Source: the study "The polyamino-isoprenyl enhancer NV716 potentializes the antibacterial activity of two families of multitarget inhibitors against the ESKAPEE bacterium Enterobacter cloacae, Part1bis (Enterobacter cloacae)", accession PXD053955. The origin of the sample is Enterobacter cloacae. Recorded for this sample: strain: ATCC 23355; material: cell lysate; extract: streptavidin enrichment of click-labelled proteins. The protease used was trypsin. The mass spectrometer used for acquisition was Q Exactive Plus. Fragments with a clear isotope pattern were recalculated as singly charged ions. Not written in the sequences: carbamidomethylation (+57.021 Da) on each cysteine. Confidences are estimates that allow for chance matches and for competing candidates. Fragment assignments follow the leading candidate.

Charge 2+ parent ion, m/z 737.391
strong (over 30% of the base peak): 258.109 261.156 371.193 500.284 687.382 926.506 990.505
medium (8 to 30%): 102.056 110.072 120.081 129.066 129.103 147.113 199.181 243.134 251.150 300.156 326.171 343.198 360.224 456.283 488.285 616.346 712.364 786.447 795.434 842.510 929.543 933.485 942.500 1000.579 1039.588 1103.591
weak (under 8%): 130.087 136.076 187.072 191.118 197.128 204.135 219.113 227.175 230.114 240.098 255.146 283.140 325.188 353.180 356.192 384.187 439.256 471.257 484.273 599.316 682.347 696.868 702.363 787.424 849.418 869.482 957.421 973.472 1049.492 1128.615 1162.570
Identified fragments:
147.113 y1 +K
204.135 y2 +G
261.156 y3 +G
360.224 y4 +V
488.285 y5 +Q
616.346 y6 +Q
687.382 y7 +A
786.447 y8 +V
933.485 y9 +M[Oxidation]
990.505 y10 +G
1103.591 y11 +I
129.066 b2 +AG
258.109 b3 +E
371.193 b4 +L
484.273 b5 +I
129.103 y1-18
130.087 y1-17
343.198 y4-17
471.257 y5-17
599.316 y6-17
869.482 y9-64
926.506 y10-64
973.472 y10-17
1039.588 y11-64
240.098 b3-18
353.180 b4-18
230.114 a3
456.283 a5
187.072 int. GE
199.181 int. LI-28
227.175 int. LI
243.134 int. EL
300.156 int. GEL
356.192 int. QQV
102.056 immonium E
Proposed peptide: AGELIGM[Oxidation]VAQQVGGK (99%)
Modified residues: oxidation on M7
Elemental formula: C62H108N18O21S
Monoisotopic mass: 1472.7657 Da